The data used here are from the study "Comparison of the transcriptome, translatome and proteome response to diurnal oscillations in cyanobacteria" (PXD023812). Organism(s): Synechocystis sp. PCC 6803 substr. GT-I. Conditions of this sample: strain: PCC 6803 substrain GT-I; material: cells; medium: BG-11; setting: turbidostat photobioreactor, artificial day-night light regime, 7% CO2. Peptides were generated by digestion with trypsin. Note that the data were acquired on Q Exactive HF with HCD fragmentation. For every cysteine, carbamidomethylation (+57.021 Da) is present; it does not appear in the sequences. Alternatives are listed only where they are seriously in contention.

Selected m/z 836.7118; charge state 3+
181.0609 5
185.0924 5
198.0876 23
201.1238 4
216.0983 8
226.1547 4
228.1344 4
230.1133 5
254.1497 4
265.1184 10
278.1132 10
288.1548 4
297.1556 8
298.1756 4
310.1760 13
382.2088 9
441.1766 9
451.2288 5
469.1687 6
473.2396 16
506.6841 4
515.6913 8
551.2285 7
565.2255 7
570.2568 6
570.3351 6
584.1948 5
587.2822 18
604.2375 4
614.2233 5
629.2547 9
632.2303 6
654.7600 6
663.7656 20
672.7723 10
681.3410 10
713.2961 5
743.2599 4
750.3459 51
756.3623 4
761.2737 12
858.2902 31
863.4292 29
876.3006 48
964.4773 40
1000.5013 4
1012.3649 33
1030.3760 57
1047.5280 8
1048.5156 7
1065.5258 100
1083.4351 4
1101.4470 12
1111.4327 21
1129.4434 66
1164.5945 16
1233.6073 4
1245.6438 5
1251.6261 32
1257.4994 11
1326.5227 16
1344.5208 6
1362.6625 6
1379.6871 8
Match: EYDSHEDPGVQSVTTIYNYYK (confidence 0.99)
Modifications: none
Molecular formula: C112H158N26O40
Calculated mass: 2507.1129 Da
Precursor error: +0.3 ppm
Cleavages seen: 14 of 20
Protein: Transaldolase (tal, P72797)
Location: 197-217
Observed mass: 2507.114 Da
Explained peaks:
198.0876	internal QS-H2O
201.1238	internal VT
216.0983	internal QS
228.1344	internal VQ
254.1497	internal PGV
265.1184	a2
278.1132	internal YN
288.1548	internal SVT
310.1760	y2
382.2088	internal PGVQ
441.1766	internal YNY
469.1687	internal DSHE
473.2396	y3
506.6841	b9-H2O++
515.6913	b9++
565.2255	b10++
570.2568	y4-NH3
587.2822	y4
604.2375	a5
614.2233	b5-H2O
629.2547	b11++
632.2303	b5
663.7656	b12-H2O++
672.7723	b12++
681.3410	y11-H2O++
713.2961	b13-H2O++
743.2599	b6-H2O
750.3459	y5
761.2737	b6
858.2902	b7-H2O
863.4292	y6
876.3006	b7
964.4773	y7
1012.3649	b9-H2O
1030.3760	b9
1065.5258	y8
1101.4470	a10
1111.4327	b10-H2O
1129.4434	b10
1164.5945	y9
1233.6073	y10-H2O
1251.6261	y10
1257.4994	b11
1326.5227	b12-H2O
1362.6625	y11-NH3
1379.6871	y11